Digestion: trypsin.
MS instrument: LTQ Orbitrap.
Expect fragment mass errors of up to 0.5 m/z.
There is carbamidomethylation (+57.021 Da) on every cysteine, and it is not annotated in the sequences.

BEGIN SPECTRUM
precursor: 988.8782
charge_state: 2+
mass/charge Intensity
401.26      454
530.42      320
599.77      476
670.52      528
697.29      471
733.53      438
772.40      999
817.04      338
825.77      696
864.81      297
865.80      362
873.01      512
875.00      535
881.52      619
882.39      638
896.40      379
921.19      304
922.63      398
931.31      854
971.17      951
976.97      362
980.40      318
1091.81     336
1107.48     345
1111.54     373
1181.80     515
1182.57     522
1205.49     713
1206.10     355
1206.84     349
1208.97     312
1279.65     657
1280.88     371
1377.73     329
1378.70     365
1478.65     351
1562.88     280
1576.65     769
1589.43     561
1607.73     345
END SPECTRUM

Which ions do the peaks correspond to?
m/z 772.40: b7
m/z 1576.65: b15
m/z 1205.49: y11
m/z 1279.65: y13-H3PO4
m/z 875.00: y16++
m/z 1182.57: b13-H3PO4
m/z 697.29: y5
m/z 401.26: y3
m/z 1111.54: b12-H3PO4
m/z 1478.65: b15-H3PO4
m/z 1107.48: y11-H3PO4
m/z 1607.73: b16-H3PO4
m/z 530.42: y4

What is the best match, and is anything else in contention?
VEELEGDGAAS(ph)AAS(ph)EEPR
Estimated confidence: firm, 99%

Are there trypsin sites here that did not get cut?
None.

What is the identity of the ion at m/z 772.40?
Ion: b7. m/z: 772.40. Corresponds to the first 7 residues (VEELEGD), charge 1+.

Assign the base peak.
m/z 772.40 = b7; the first 7 residues (VEELEGD), charge 1+.